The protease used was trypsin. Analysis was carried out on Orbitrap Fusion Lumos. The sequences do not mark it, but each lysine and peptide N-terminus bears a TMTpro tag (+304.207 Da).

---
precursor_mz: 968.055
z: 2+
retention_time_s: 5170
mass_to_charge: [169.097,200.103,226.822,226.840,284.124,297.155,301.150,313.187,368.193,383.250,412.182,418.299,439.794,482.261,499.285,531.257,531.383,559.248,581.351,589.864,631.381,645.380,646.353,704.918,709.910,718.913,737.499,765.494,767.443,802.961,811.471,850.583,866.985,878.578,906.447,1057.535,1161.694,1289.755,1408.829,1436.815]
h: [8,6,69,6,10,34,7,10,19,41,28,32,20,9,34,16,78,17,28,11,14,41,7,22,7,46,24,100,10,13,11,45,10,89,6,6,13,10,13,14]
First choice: LLPHIPADQFPAQAL
Match probability: 99%
Modified residues: only the fixed ones; Calculated mass: 1934.0950 Da; Share of listed intensity explained: 77%; Bonds covered: 10 of 14; Measured neutral mass: 1934.095 Da; Cleavage: one end was not made by the enzyme; Residues the ladder does not order: P3-H4, P6-D8, A14-L15
Identified fragments: 499.285 -> y5, 646.353 -> y6, 1057.535 -> y10, 418.299 -> b1, 531.383 -> b2, 765.494 -> b4, 878.578 -> b5, 1161.694 -> b8, 581.351 -> b8 2+, 1289.755 -> b9, 645.380 -> b9 2+, 1436.815 -> b10, 718.913 -> b10 2+, 767.443 -> b11 2+, 802.961 -> b12 2+, 866.985 -> b13 2+, 313.187 -> y3-H2O, 482.261 -> y5-NH3, 709.910 -> b10-H2O 2+, 737.499 -> a4, 850.583 -> a5, 1408.829 -> a10, 169.097 -> int. PA, 200.103 -> int. AQ, 284.124 -> int. PAD, 297.155 -> int. PAQ, 368.193 -> int. PAQA, 412.182 -> int. PADQ, 559.248 -> int. PADQF